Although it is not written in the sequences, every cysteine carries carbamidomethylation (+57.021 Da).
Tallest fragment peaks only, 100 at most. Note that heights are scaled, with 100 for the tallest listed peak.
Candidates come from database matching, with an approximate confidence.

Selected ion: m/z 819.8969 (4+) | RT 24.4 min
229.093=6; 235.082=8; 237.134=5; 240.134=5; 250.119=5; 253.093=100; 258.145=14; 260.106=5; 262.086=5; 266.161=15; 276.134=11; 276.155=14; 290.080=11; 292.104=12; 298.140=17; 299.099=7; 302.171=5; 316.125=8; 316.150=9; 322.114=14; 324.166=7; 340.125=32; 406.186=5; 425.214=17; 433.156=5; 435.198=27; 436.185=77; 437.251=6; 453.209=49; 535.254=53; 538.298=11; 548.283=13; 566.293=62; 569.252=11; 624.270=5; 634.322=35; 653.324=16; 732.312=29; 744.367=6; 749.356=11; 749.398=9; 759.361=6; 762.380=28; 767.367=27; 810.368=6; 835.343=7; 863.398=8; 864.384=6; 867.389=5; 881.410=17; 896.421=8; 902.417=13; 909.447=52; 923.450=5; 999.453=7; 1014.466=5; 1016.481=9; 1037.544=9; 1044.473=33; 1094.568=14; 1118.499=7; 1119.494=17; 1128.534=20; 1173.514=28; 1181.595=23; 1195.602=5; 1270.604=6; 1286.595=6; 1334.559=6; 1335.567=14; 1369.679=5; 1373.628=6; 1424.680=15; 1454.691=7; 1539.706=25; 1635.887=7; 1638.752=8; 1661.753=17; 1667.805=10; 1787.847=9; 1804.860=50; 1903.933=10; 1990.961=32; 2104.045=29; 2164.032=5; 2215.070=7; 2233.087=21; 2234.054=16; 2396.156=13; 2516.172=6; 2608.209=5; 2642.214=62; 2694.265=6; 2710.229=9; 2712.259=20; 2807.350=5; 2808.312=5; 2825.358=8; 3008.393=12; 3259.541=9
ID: HDSILSNNYELSVHKDNESGKFQVVCEK (confidence 99%)
PTMs: only the fixed ones
Chemical formula: C140H218N40O49S
Theoretical neutral mass: 3275.5517 Da
Mass error: +2.1 ppm
Matched intensity: 73%
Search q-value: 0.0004
Organism: Plasmodium falciparum
Annotated peaks: int NN (229.093), b2-H2O (235.082), int VH (237.134), b2 (253.093), y2-H2O (258.145), int VC (260.106), int CE-CO (262.086), int HK (266.161), int FQ (276.134), y2 (276.155), int CE (290.080), int DSI-H2O (298.140), int SNN (316.125), int DSI (316.150), b3-H2O (322.114), int SVH (324.166), b3 (340.125), a4 (425.214), b4-H2O (435.198), y3 (436.185), int LSVH (437.251), b4 (453.209), y4 (535.254), a5 (538.298), b5-H2O (548.283), b5 (566.293), y5 (634.322), b6 (653.324), y6-H2O (744.367), b7-H2O (749.356), y6 (762.380), b7 (767.367), b8-H2O (863.398), b8-NH3 (864.384), b8 (881.410), y7 (909.447), a9 (1016.481), y8 (1037.544), b9 (1044.473), y9 (1094.568), b10 (1173.514), y10 (1181.595), b11 (1286.595), b12 (1373.628), y12 (1424.680), b13-H2O (1454.691), y13 (1539.706), y14 (1667.805), y15-NH3 (1787.847), y15 (1804.860), y16 (1903.933), y17 (1990.961), y18 (2104.045), y19-H2O (2215.070), y19 (2233.087), y20 (2396.156), y23-NH3 (2694.265)

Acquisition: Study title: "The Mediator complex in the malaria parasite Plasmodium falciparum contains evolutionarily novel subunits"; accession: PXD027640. The specimen is from Plasmodium falciparum 3D7. Enzyme used for proteolysis: trypsin. Instrument = Q Exactive.